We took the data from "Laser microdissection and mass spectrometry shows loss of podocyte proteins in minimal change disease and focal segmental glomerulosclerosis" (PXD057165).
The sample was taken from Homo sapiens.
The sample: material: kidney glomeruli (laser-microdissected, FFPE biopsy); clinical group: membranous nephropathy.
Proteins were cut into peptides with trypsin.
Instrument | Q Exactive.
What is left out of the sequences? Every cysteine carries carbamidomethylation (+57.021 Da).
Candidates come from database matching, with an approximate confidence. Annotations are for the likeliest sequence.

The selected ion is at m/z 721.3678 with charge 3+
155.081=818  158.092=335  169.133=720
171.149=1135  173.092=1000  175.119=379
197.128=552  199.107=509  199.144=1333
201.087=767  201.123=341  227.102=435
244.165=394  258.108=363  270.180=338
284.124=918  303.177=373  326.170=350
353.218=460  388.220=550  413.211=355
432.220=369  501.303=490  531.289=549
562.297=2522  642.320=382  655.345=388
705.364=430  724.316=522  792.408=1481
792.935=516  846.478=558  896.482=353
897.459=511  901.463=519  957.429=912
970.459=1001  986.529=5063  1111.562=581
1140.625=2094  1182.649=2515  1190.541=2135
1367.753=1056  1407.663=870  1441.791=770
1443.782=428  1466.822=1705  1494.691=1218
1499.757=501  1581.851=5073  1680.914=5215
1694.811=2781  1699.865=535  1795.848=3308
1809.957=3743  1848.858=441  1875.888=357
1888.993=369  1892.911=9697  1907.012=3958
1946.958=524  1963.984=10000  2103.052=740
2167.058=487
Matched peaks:
* 175.12 = y1+
* 303.18 = y3+
* 432.22 = y4+
* 531.29 = y5+
* 1407.66 = y12+
* 1494.69 = y13+
* 1694.81 = y15+
* 1795.85 = y16+
* 1892.91 = y17+
* 199.14 = b2+
* 270.18 = b3+
* 158.09 = y1-NH3+
* 1875.89 = y17-NH3+
* 171.15 = a2+
* 258.11 = EAG internal
Best match: VVAPTISSPVCQEQLVEAGR with a sodium ion in place of a proton (+21.982 Da) (unlocalised)
Conf.: fairly high, 90%
Protein: Talin-1 (TLN1, Q9Y490) | Protein positions: 722-741 | Protein's organism: Homo sapiens